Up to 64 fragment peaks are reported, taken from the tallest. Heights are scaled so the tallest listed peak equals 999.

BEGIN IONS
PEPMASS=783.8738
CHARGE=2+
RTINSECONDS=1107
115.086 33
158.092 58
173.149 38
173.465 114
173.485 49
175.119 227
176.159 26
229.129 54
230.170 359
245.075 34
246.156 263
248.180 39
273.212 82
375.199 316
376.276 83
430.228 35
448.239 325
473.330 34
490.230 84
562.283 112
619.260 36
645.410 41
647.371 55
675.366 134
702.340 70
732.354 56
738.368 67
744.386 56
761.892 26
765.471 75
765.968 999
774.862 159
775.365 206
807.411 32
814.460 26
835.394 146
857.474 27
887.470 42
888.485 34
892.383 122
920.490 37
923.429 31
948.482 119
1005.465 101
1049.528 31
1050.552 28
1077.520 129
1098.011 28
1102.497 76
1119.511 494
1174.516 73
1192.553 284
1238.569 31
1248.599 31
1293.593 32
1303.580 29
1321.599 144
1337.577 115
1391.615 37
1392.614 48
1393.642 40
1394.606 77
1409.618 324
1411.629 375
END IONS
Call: (+229.16)-W(+31.99)NLC(+57.02)LEDEAR
Certainty: 90%
Modified residues: a TMT 6/10/11-plex tag on the N-terminus, dioxidation on W1 and carbamidomethylation on C4; Elemental formula: C63[13C]4H104N17[15N]O23S; Error: -1.1 ppm; Bonds covered: 9 of 9; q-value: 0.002; Precursor neutral mass: 1565.733 Da
Identified fragments: 158.092 -> y1-NH3 | 175.119 -> y1 | 229.129 -> y2-NH3 | 230.170 -> intact tag | 245.075 -> int ED | 246.156 -> y2 | 375.199 -> y3 | 448.239 -> b1 | 490.230 -> y4 | 562.283 -> b2 | 647.371 -> a3 | 675.366 -> b3 | 732.354 -> y6 | 774.862 -> precursor-H2O++ | 775.365 -> precursor-NH3++ | 835.394 -> b4 | 892.383 -> y7 | 920.490 -> a5 | 948.482 -> b5 | 1005.465 -> y8 | 1049.528 -> a6 | 1077.520 -> b6 | 1119.511 -> y9 | 1192.553 -> b7 | 1293.593 -> a8 | 1303.580 -> b8-H2O | 1321.599 -> b8

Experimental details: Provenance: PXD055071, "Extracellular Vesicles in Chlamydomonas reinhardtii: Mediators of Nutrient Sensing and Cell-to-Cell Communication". The sample originates from Chlamydomonas reinhardtii. Sample conditions: material: extracellular vesicles from culture medium. Protease: trypsin. Measured on Orbitrap Fusion (HCD).